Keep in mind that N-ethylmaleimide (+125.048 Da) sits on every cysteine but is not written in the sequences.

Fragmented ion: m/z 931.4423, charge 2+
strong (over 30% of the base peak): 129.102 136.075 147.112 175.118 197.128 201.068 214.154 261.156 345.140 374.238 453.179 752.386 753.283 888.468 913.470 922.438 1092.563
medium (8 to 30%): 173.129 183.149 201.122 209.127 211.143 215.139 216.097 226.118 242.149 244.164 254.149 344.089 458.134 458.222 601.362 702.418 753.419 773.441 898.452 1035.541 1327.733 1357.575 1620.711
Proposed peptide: QLCDNAGFDATNILNK (almost certain)
Mods: only the fixed ones; Elemental formula: C79H124N22O28S; Calculated monoisotopic mass: 1860.8676 Da; Precursor error: +1.3 ppm; Explained intensity: 56%; Backbone bonds with an ion: 10 of 15; Protein match: T-complex protein 1 subunit eta (Cct7, A0A8I6AR12); Residues: 448-463; Species: Rattus norvegicus; Neutral mass: 1860.870 Da
Assigned peaks: {"y1": 147.112, "y2": 261.156, "y3": 374.238, "y5": 601.362, "y6": 702.418, "y7": 773.441, "y8": 888.468, "y9": 1035.541, "y10": 1092.563, "y14": 1620.711, "b2": 242.149, "y1-H2O": 129.102, "b3-NH3": 453.179, "b6-NH3": 753.283, "a2": 214.154, "precursor-H2O++": 922.438, "int TN": 216.097, "int CD": 344.089, "int CDN": 458.134}

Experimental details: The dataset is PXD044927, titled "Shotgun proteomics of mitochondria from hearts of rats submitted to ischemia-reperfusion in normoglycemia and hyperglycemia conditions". The sample was taken from Rattus norvegicus. Experimental condition: material: cardiac mitochondria; treatment: ex vivo ischemia-reperfusion; medium: hyperglycemic Krebs-Henseleit buffer. Enzyme used for proteolysis: trypsin. Measurements were performed with Q Exactive HF as the instrument.